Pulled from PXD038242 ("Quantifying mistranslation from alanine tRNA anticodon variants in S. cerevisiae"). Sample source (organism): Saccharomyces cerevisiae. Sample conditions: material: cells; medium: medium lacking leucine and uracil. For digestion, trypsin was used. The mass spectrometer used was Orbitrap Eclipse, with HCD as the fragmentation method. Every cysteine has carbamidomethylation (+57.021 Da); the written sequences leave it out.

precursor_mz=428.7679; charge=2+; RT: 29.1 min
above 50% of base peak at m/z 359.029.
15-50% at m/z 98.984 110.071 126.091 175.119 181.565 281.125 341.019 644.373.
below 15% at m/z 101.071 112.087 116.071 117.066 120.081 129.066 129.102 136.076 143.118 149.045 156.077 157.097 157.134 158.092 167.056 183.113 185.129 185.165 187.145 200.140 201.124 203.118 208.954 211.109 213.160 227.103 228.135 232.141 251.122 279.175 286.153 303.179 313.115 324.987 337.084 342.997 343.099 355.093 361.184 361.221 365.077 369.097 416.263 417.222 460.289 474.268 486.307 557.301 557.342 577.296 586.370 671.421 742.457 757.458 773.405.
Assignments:
| m/z | ion |
|---|---|
| 175.12 | y1 +R |
| 361.22 | y3 +VS |
| 460.29 | y4 +V |
| 557.34 | y5 +P |
| 279.18 | y5²⁺ |
| 644.37 | y6 +S |
| 757.46 | y7 +L |
| 213.16 | b2 +VL |
| 158.09 | y1-NH3 |
| 185.17 | a2 |
| 112.09 | R-NH3 immonium |
Top hit: VLSPVVSR - 0.99
Modified residues: none
Calculated monoisotopic mass: 855.5178 Da
Matched intensity: 18%
Bonds covered: 6 of 7
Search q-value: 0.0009
Protein match: Protein CSF1 (CSF1, Q12150)
Position in protein: 449-456
Stretches of unproven order: V6-S7